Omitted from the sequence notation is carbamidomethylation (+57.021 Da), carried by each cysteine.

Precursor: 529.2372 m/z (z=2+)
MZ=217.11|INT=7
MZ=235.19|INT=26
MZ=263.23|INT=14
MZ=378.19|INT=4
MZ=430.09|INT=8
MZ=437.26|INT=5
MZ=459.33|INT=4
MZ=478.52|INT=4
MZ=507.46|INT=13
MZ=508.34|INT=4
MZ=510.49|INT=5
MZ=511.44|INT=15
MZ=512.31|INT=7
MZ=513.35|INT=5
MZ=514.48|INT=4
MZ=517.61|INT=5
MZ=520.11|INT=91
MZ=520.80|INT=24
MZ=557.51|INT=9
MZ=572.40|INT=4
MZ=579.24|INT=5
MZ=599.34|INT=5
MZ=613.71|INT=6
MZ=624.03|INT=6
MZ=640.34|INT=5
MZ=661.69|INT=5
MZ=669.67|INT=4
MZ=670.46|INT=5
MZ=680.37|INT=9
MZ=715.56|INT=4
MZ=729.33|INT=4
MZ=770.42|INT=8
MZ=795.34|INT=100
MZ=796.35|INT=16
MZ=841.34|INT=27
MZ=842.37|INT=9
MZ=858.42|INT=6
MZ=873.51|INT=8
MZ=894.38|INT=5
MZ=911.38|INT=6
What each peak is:
- 579.24: y4
- 680.37: y5
- 795.34: y6
- 894.38: y7
- 263.23: b2
- 378.19: b3
- 911.38: b7
- 235.19: a2
- 520.11: precursor-H2O++
Best hit: YVDTWMDK
How sure: confident, 99%
Modifications: none
Chemical formula: C48H68N10O15S
Theoretical neutral mass: 1056.4586 Da
Precursor error: +1.1 ppm
Intensity explained: 52%
Backbone bonds with an ion: 5 of 7
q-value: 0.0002
Order not fixed by the main ion series: W5-D7

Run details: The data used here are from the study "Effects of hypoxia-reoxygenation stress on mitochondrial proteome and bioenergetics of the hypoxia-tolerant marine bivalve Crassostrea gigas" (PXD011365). The biological material was derived from Magallana gigas. Sample details: material: gill mitochondria; extract: phosphoprotein-enriched mitochondrial proteins. Enzymatic digestion was performed using trypsin. Expect fragment mass errors of up to 0.5 m/z.